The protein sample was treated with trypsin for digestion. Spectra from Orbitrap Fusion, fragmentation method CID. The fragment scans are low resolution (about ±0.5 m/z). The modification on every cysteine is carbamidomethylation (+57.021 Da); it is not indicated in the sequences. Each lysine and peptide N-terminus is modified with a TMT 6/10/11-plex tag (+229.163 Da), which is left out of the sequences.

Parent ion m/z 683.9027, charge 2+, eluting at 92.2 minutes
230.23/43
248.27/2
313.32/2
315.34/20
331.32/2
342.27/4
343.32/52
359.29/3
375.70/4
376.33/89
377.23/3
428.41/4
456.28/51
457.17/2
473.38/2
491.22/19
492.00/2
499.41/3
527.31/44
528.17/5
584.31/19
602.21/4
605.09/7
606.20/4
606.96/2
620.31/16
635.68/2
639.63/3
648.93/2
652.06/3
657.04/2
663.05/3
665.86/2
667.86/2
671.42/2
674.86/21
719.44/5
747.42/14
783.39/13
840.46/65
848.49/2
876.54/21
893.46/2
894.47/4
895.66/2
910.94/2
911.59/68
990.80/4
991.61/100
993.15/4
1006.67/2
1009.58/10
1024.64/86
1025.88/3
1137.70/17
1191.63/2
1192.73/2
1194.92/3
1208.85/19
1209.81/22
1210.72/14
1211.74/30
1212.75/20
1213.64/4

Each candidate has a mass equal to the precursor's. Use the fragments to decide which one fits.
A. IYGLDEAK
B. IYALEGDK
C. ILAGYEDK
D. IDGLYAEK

Candidate C, ILAGYEDK. The b and y ion matches total 4 for A, 6 for B, 14 for C and 4 for D.

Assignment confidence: high, 99%
Interpreted peaks: b(7) 991.61 | y(1) 376.33 | y(7) 1024.64 | y(6) 911.59 | y(5) 840.46 | b(1) 343.32 | b(2) 456.28 | b(3) 527.31 | b(6) 876.54 | precursor-H2O^2 674.86 | a(1) 315.34 | y(2) 491.22 | b(4) 584.31 | y(3) 620.31 | b(5) 747.42 | y(4) 783.39 | b(3)+i 528.17 | a(5) 719.44 | a(2) 428.41 | y(3)-H2O 602.21 | y(6)-NH3 894.47 | a(3) 499.41 | y(1)+i 377.23 | y(1)-NH3 359.29 | b(2)+i 457.17 | y(6)-NH3+i 895.66 | y(6)-H2O 893.46